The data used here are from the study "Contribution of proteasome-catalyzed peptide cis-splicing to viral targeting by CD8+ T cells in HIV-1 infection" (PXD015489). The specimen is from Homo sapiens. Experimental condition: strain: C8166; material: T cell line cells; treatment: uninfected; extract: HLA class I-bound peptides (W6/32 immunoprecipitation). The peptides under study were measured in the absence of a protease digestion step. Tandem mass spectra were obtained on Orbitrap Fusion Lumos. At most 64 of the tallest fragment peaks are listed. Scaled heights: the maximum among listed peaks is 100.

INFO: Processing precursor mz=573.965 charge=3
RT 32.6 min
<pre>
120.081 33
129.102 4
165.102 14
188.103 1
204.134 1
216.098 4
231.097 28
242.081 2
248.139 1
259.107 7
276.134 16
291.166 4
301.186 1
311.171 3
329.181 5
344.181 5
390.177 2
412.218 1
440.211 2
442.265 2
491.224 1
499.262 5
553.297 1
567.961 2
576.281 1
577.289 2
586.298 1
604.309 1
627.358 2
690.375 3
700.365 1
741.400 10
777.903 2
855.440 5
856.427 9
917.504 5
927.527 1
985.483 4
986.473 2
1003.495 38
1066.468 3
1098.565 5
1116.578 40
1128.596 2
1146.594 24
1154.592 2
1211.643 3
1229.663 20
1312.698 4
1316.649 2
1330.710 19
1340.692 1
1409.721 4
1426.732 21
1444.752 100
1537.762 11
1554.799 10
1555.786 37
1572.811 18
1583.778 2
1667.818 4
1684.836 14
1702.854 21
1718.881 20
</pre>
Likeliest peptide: FQNTIIFDNKAHSGK, high
PTMs: none | Monoisotopic mass: 1718.8740 Da | Intensity explained: 65% | Protein's organism: Homo sapiens | Precursor neutral mass: 1718.873 Da | Stretches of unproven order: A11-H12, G14-K15
Annotation: Imm-F 120.081; y1-H2O 129.102; int(NT-CO) 188.103; y2 204.134; int(NT) 216.098; a2 248.139; b2-NH3 259.107; b2 276.134; y3 291.166; int(NTI-H2O) 311.171; int(NTI) 329.181; b3 390.177; int(NTII) 442.265; b4 491.224; y5 499.262; p-H2O+++ 567.961; b5-H2O 586.298; b5 604.309; y6 627.358; b6-NH3 700.365; y7 741.400; y14-H2O++ 777.903; y8 856.427; y9-H2O 985.483; y9-NH3 986.473; y9 1003.495; y10-H2O 1098.565; y10 1116.578; y11-H2O 1211.643; y11 1229.663; y12-H2O 1312.698; y12 1330.710; y13-H2O 1426.732; y13 1444.752; y14-H2O 1554.799; y14 1572.811